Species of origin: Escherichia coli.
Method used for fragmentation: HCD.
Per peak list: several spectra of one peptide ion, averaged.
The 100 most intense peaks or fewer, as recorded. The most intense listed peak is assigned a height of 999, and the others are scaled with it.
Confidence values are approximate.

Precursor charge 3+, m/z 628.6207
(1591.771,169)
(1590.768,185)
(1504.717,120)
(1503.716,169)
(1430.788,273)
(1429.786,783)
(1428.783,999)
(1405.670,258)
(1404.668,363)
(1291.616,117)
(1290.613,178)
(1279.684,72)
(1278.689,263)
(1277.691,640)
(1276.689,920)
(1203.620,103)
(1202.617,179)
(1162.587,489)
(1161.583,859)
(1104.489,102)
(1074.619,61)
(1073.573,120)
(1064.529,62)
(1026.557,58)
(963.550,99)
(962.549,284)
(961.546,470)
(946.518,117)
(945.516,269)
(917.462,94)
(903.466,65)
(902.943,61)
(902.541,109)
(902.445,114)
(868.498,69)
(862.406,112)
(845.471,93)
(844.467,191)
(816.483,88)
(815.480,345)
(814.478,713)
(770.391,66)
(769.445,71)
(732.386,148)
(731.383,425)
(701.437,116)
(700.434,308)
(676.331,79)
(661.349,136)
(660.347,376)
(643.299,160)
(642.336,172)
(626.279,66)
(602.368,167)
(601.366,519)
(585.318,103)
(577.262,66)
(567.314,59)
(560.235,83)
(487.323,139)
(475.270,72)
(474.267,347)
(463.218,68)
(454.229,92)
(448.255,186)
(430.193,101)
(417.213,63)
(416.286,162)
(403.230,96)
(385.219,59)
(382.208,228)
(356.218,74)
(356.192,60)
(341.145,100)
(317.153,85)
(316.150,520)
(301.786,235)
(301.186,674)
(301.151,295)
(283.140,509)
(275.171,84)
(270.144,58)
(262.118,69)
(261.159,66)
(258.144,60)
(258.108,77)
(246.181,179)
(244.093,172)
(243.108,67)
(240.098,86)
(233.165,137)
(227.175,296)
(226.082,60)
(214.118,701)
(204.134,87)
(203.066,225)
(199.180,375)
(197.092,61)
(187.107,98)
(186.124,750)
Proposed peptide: NVS(ph)VNEPFFQGHFPGK (99%)
Molecular formula: C84H119N22O26P
Intensity explained: 27%
Organism: Escherichia coli
Peak annotations: [(204.134, "y2"), (301.186, "y3"), (448.255, "y4"), (585.318, "y5"), (642.336, "y6"), (770.391, "y7"), (917.462, "y8"), (1064.529, "y9"), (1161.583, "y10"), (1404.668, "y12"), (214.118, "b2"), (187.107, "y2-NH3"), (197.092, "b2-NH3"), (283.140, "b3-H3PO4"), (382.208, "b4-H3PO4"), (186.124, "a2"), (341.145, "int NEP"), (1162.587, "y10 isotope"), (1405.670, "y12 isotope")]